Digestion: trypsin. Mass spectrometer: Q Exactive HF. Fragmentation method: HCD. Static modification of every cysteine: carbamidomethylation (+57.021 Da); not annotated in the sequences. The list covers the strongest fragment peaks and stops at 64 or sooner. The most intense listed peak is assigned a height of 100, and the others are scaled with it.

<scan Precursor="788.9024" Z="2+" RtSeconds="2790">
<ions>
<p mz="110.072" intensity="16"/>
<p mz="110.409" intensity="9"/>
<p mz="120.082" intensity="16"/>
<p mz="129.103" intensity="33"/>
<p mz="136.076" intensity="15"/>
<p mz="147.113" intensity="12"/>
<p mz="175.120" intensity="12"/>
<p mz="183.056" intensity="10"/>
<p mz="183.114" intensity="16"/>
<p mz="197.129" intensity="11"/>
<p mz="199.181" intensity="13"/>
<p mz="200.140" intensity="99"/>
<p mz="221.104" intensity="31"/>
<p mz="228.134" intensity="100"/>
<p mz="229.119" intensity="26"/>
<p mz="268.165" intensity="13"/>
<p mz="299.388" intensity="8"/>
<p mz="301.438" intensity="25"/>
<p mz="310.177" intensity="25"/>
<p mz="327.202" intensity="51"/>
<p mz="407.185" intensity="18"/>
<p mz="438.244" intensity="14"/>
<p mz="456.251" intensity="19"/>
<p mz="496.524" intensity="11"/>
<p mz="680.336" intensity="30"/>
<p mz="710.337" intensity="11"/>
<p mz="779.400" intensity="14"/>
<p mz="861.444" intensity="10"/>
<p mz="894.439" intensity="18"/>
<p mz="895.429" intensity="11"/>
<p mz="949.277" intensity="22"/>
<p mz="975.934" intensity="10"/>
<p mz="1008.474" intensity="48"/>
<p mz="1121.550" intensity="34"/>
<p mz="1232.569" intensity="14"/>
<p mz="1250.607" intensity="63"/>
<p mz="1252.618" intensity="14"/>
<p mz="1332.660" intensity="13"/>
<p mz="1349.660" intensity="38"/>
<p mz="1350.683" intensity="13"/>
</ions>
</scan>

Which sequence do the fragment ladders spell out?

Precursor (2+) at m/z 788.9024: neutral mass 1575.790 Da.

y ladder, starting at 19.018 for water plus a proton, read from the C-terminus:
y1 147.113: +128.095 = K
y2 310.177: +163.064 = Y
y ion 680.336: +370.159 = a gap, not read here
y ion 779.400: +99.064 = V
y ion 894.439: +115.039 = D
y ion 1008.474: +114.035 = N
y ion 1121.550: +113.076 = L/I
y ion 1250.607: +129.057 = E
y ion 1349.660: +99.053 = V
From: last y ion; to: whole peptide (MH+); difference: 227.14 = a gap that may be A + R, or L/I + N, or Q + V (this step gives no order)

b-ion ladder, read starting at the N-terminus, from a single proton (1.007):
b2 228.134: +227.127 = a gap that may be A + R, or L/I + N, or Q + V (this step gives no order)
b3 327.202: +99.068 = V
b4 456.251: +129.049 = E

So far the sequence reads [227.127]VELNDV[370.159]YK, with masses in place of the unread parts. L = Leu or Ile.

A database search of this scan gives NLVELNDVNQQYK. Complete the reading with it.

227.127 Da is NL, whose residues add up to 227.127.
370.159 Da is NQQ, whose residues add up to 370.160.
Peptide mass: 1575.789 Da (calculated).

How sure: high
Fragment ions: y1-H2O at 129.10, imm. Y at 136.08, y1 at 147.11, a2 at 200.14, b2 at 228.13, int VE at 229.12, y2 at 310.18, b3 at 327.20, b4 at 456.25, y5 at 680.34, y6 at 779.40, y7 at 894.44, y8 at 1008.47, y9 at 1121.55, y10-H2O at 1232.57, y10 at 1250.61, y11-NH3 at 1332.66, y11 at 1349.66